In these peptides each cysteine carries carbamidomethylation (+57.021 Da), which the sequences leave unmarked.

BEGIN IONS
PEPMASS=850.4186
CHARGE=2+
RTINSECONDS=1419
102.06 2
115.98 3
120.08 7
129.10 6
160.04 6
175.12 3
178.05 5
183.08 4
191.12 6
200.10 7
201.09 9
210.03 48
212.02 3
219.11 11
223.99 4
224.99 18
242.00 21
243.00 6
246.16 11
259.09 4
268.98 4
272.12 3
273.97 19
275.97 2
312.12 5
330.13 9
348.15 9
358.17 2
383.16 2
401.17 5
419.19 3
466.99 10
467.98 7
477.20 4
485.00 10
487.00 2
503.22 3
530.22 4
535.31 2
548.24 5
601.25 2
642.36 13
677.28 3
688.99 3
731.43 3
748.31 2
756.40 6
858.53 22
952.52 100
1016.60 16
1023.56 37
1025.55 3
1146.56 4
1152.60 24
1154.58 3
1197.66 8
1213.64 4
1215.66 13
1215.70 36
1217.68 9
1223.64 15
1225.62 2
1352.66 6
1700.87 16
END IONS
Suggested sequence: FAEEAEAPVNPALDAR
How sure: 99%
PTMs: none | Monoisotopic mass: 1698.8213 Da | Precursor error: +0.8 ppm | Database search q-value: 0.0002 | Protein: Nuclear segregation protein (ACA1_182970, L8H9E9) | Species: Acanthamoeba castellanii | Residues whose order the peaks leave open: F1-A2, P8-V9, P11-D14
Annotation:
| m/z | ion |
|---|---|
| 102.06 | imm. E |
| 120.08 | imm. F |
| 175.12 | y1+ |
| 183.08 | AE-H2O internal |
| 191.12 | a2+ |
| 201.09 | AE internal |
| 219.11 | b2+ |
| 246.16 | y2+ |
| 259.09 | EE internal |
| 272.12 | AEA internal |
| 312.12 | AEE-H2O internal |
| 330.13 | AEE internal |
| 348.15 | b3+ |
| 401.17 | AEEA internal |
| 477.20 | b4+ |
| 548.24 | b5+ |
| 642.36 | y6+ |
| 677.28 | b6+ |
| 748.31 | b7+ |
| 756.40 | y7+ |
| 952.52 | y9+ |
| 1023.56 | y10+ |
| 1152.60 | y11+ |
| 1223.64 | y12+ |

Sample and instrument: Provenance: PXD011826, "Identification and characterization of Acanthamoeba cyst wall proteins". The sample analysed here came from Acanthamoeba castellanii str. Neff. The sample: strain: Neff; material: purified mature cyst walls. The digesting enzyme was trypsin.